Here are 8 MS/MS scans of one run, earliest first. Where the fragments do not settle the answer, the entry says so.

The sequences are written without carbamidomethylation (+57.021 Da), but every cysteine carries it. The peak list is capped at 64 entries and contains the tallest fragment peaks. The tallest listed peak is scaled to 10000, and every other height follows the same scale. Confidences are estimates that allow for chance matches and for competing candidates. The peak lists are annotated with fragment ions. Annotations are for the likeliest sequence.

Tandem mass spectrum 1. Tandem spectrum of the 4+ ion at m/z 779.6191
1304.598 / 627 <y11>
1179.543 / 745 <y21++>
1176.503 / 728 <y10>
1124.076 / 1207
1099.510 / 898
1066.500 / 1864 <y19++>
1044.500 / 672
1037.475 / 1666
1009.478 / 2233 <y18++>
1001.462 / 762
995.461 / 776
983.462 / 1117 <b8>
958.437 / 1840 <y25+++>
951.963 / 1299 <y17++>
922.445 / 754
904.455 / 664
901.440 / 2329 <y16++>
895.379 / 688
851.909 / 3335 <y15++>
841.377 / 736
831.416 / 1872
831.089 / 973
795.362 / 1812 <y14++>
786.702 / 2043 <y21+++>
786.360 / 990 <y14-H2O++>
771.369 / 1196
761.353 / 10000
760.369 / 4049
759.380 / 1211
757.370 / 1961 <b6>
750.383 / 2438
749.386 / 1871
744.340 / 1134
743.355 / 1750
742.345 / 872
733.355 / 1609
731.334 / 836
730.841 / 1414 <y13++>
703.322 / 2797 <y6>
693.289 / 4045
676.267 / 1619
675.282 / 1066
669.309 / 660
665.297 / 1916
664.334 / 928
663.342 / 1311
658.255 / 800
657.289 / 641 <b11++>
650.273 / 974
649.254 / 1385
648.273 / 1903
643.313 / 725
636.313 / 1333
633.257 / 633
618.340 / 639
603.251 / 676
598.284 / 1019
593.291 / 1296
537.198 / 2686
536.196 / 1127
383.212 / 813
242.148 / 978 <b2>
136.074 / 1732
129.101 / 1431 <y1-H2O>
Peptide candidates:
1) IQKEEEPENN(deam)TVIEGVKEESQPDENTK picked at isotope +1 0.80
2) IQKEEEPEN(deam)NTVIEGVKEESQPDENTK picked at isotope +1 0.10

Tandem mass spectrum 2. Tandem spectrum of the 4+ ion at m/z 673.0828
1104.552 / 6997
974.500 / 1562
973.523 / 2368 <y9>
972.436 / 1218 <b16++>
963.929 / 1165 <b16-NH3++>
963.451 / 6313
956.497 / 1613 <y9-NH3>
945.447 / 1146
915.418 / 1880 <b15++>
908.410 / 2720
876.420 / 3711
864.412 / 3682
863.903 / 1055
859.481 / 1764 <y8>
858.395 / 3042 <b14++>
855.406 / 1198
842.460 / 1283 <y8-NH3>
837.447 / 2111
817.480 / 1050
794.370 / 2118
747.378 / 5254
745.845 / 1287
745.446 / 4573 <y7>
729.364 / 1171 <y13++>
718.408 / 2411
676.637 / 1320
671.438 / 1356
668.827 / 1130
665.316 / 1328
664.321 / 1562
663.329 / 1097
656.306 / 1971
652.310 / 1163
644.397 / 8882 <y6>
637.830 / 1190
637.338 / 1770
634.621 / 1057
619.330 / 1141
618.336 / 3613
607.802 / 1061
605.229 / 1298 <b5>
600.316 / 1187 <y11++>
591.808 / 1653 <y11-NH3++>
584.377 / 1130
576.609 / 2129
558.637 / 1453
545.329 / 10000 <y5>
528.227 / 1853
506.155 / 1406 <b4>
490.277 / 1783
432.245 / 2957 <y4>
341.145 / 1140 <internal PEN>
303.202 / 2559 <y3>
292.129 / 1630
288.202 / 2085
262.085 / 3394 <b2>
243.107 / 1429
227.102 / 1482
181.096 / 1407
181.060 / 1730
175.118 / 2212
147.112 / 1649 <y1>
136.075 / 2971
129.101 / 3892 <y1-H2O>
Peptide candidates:
1) NM(ox)EDVKIQKEEEPENNTVIEGVK picked at isotope +1 0.98

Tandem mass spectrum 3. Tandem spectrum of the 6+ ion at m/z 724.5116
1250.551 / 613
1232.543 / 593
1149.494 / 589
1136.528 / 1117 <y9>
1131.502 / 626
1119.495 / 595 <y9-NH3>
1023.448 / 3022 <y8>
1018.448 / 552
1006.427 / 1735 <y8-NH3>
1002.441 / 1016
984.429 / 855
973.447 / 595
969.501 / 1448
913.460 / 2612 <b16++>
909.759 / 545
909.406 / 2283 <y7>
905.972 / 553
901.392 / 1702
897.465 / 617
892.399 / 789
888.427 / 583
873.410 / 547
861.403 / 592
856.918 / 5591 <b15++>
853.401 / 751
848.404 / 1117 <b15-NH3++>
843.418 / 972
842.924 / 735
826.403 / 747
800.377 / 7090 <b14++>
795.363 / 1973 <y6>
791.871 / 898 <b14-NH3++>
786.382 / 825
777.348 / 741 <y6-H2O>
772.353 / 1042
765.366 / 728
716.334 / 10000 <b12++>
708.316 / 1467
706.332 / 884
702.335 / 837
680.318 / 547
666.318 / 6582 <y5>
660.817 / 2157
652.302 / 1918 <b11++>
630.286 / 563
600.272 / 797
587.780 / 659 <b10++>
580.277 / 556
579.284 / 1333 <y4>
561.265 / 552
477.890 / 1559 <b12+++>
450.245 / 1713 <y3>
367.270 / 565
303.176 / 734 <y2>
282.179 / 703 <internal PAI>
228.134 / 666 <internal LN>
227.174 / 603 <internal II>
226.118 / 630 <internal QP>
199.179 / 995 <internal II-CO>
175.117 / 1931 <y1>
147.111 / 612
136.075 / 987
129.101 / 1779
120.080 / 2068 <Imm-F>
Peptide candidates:
1) KLHQESEHANEQPAIIPQKDSSEETFTELNNESEFQR picked at isotope +2 0.80
2) KLHQESEHANEQPAIIPQ(deam)KDSSEETFTELNNESEFQR picked at isotope +1 0.10
The 1 Da shift has two readings: isotope or deamidation.

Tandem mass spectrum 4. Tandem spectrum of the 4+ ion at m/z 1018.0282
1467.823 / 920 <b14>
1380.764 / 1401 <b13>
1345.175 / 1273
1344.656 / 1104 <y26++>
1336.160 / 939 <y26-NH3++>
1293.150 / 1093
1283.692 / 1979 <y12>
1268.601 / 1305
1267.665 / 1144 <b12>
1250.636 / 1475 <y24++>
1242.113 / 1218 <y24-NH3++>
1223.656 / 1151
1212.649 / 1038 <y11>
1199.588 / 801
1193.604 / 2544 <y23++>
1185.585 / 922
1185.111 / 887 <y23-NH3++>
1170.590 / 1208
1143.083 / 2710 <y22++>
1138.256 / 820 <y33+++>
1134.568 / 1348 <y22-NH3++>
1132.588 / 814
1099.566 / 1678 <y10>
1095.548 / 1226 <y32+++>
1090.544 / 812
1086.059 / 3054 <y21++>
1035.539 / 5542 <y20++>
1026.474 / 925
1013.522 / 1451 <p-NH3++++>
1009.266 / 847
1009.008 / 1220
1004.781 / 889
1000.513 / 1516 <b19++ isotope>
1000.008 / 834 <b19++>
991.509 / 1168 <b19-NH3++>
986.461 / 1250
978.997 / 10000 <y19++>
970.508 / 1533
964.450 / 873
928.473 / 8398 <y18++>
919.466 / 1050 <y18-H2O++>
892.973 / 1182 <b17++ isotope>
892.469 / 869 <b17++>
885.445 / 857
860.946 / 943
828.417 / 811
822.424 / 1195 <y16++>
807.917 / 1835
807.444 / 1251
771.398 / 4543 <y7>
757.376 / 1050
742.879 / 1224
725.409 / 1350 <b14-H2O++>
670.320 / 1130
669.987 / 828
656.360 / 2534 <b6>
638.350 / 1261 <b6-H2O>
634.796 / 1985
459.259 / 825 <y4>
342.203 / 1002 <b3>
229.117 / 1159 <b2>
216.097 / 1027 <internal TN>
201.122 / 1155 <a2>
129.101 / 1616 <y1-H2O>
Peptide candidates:
1) EVITNVKPPSTTLSTNTNTITPDSSSVAIEAKPQSPQSK picked at isotope +1 0.80
2) EVITNVKPPSTTLSTN(deam)TNTITPDSSSVAIEAKPQSPQSK 0.15
The 1 Da shift has two readings: isotope or deamidation.

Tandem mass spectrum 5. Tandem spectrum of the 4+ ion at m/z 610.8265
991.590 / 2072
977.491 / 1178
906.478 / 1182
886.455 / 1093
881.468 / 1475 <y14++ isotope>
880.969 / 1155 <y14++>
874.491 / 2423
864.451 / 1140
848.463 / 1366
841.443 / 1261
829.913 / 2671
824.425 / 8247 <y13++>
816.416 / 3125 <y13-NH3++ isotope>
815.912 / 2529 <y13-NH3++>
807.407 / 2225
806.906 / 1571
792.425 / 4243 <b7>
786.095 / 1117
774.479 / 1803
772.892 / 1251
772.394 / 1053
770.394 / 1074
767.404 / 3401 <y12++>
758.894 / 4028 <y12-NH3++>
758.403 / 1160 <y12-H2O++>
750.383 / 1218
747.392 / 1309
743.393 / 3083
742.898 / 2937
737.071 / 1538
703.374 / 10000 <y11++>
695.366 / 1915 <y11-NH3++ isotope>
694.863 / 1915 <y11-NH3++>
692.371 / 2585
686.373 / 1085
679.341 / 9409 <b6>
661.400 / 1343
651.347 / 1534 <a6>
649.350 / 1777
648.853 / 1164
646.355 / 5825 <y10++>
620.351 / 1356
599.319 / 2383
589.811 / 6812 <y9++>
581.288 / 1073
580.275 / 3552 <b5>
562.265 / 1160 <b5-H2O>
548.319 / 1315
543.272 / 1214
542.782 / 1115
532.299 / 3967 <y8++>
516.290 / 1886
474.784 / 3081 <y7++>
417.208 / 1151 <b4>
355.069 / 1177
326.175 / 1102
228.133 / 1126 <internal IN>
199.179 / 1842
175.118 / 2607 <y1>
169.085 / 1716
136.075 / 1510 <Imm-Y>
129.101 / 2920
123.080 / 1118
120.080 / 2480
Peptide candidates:
1) SSNKYVINQNLDDIEVYLRR picked at isotope +1 0.99

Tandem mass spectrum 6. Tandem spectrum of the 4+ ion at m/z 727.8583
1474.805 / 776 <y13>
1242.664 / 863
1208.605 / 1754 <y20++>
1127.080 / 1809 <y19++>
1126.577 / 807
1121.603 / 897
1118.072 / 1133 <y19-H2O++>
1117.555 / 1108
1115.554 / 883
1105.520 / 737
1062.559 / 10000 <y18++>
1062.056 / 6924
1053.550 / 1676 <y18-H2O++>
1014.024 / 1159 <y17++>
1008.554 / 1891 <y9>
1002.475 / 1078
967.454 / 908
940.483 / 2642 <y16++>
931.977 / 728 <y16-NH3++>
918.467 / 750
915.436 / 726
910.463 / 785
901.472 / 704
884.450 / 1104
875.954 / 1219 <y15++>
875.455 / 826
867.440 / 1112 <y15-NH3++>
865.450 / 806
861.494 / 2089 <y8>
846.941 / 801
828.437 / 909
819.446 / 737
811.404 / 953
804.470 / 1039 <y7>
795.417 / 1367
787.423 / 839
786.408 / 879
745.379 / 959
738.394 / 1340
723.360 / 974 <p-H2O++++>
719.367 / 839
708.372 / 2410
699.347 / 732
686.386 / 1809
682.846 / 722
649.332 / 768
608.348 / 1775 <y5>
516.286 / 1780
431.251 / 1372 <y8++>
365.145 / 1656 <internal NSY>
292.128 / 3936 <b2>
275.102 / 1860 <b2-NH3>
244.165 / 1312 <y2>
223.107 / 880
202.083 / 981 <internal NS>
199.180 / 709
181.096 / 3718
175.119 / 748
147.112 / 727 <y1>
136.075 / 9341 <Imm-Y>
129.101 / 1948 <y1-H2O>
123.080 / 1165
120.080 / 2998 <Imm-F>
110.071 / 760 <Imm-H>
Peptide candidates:
1) YQNSYEPFQ(deam)YLHTDIFGPVHNLPK 0.45
2) YQNSYEPFQYLHTDIFGPVHNLPK picked at isotope +1 0.45
The 1 Da shift has two readings: isotope or deamidation.

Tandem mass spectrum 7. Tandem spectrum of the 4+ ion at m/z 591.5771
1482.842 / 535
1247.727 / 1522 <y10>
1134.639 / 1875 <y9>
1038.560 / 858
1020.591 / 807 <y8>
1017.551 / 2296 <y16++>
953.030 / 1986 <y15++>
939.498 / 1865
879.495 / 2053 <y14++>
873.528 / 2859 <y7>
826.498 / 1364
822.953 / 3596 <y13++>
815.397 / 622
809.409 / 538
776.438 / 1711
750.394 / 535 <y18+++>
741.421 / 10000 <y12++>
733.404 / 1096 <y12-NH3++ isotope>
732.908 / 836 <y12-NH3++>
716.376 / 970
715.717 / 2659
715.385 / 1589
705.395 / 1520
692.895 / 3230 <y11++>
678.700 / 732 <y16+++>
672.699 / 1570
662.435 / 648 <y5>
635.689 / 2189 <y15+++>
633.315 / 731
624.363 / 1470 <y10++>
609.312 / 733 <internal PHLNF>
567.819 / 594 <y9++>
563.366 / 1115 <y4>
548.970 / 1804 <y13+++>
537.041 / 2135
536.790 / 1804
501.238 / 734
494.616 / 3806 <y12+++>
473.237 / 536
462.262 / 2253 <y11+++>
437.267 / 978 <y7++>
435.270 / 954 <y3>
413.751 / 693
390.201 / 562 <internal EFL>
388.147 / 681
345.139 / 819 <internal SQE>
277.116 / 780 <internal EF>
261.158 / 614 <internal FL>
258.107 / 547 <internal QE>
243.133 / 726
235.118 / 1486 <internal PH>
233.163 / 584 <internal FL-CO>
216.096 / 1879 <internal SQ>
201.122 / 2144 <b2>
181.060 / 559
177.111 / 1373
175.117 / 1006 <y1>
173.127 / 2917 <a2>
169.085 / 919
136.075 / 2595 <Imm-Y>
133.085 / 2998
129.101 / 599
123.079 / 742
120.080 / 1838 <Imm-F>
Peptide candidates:
1) LSQEFLYPHLNFPNVKFLR picked at isotope +1 0.98

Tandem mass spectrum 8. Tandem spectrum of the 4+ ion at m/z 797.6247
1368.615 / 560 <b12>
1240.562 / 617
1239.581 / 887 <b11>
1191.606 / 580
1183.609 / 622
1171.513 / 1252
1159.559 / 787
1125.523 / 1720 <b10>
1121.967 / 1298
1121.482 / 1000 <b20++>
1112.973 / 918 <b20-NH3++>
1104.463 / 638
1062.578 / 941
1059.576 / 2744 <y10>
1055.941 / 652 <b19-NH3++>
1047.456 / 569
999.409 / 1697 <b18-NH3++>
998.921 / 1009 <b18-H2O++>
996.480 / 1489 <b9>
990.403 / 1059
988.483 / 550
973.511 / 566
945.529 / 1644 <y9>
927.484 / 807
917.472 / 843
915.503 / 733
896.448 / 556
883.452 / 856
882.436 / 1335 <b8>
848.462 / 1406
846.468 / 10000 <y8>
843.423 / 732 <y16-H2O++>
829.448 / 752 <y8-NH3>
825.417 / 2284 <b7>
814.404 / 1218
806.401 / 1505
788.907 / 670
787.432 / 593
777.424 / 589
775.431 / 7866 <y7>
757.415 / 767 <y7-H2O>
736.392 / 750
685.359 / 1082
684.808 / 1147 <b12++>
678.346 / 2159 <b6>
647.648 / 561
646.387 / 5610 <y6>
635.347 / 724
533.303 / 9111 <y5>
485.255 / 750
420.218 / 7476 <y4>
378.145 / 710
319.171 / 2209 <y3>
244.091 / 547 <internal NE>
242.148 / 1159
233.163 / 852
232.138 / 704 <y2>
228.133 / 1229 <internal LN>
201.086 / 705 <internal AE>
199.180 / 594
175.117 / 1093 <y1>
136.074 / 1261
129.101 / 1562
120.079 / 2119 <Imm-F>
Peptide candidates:
1) KLSSFDFGNENEDEDEGTLNVAEIITSGR picked at isotope +1 0.95

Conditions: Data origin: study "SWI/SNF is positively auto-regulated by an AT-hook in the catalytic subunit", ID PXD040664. Sample from Saccharomyces cerevisiae. FLAG-purified SWI/SNF with 29N59 nucleosomes and Gal4-VP16, BS3 crosslinked, TCA precipitated, reduced, alkylated, trypsin digested, C18 desalted, strong cation exchange fractionated; LTQ Orbitrap Elite; pLink and Nexus crosslink search. The sample: material: purified SWI/SNF complex bound to nucleosomes; treatment: BS3 crosslinking; dose: 115 uM BS3; time: 2 h crosslinking. Digestion: trypsin. The fragmentation method was HCD, and the measurements were made on LTQ Orbitrap Elite.